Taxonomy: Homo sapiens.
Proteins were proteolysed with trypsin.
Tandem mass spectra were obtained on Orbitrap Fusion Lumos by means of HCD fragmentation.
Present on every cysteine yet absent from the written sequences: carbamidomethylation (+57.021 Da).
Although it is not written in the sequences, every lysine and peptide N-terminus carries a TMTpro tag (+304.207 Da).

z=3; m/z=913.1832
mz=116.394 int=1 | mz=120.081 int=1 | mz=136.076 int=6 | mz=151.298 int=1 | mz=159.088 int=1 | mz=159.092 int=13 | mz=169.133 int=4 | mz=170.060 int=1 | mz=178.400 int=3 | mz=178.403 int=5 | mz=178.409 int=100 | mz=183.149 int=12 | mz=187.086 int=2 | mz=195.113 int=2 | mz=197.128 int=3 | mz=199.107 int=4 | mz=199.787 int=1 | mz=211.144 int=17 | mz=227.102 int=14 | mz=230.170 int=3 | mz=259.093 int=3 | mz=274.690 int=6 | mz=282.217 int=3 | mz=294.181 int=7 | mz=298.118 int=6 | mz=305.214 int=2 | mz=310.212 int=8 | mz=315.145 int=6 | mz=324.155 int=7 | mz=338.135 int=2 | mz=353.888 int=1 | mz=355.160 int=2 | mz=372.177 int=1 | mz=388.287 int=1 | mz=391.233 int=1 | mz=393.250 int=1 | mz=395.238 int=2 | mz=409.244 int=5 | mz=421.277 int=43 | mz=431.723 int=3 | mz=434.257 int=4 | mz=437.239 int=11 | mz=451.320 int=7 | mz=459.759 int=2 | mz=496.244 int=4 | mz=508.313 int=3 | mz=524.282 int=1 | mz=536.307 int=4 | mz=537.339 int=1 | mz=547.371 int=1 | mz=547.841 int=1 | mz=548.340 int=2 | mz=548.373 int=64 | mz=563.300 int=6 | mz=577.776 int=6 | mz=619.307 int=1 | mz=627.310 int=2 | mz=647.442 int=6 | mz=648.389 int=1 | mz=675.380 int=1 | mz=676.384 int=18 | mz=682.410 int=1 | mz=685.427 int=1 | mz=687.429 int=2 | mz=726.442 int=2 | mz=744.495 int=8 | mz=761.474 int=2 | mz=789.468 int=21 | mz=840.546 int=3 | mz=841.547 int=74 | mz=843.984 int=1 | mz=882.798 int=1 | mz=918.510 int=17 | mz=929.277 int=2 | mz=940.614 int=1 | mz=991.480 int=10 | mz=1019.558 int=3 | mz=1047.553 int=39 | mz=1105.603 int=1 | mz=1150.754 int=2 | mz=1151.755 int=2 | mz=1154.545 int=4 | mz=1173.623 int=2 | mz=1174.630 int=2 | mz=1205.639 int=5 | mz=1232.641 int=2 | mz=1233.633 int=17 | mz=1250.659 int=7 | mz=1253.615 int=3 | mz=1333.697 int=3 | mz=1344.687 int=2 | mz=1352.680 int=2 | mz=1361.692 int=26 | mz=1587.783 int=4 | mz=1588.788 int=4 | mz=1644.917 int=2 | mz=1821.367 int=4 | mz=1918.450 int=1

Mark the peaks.
159.092  imm. W
169.133  int(VP-CO)
183.149  int(PL-CO)
195.113  int(PP)
197.128  int(VP)
199.107  int(PE-CO)
211.144  int(PL)
227.102  int(PE)
259.093  int(EE)
274.690  y2++
294.181  int(VPP)
305.214  cleaved tag
310.212  int(PLV)
315.145  int(WQ)
324.155  int(PEP)
355.160  int(QPE)
372.177  int(IEE)
391.233  int(PPVP)
393.250  int(VPPV)
421.277  y5++
434.257  b1+
437.239  int(PEPL)
451.320  y1+
536.307  int(PEPLV)
548.373  y2+
563.300  b2+
647.442  y3+
648.389  a3+
676.384  b3+
744.495  y4+
761.474  a4+
789.468  b4+
841.547  y5+
918.510  b5+
940.614  y6+
1019.558  a6+
1047.553  b6+
1150.754  y8+
1151.755  y8+ M+1
1205.639  a7+
1233.633  b7+
1333.697  a8+
1361.692  b8+
1587.783  b10+
1588.788  b10+ M+1

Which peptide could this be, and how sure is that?
EELIEEWQPEPLVPPVPK
Conf.: confident
Close rivals: -

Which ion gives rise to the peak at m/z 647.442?
At m/z 647.442 the ion is y3+, which denotes the last 3 residues (VPK), charge 1+.

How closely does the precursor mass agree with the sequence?
The m/z calculates to 913.1818, so the error is +1.6 ppm.

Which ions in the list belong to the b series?
b1, b2, b3, b4, b5, b6, b7, b8 and b10.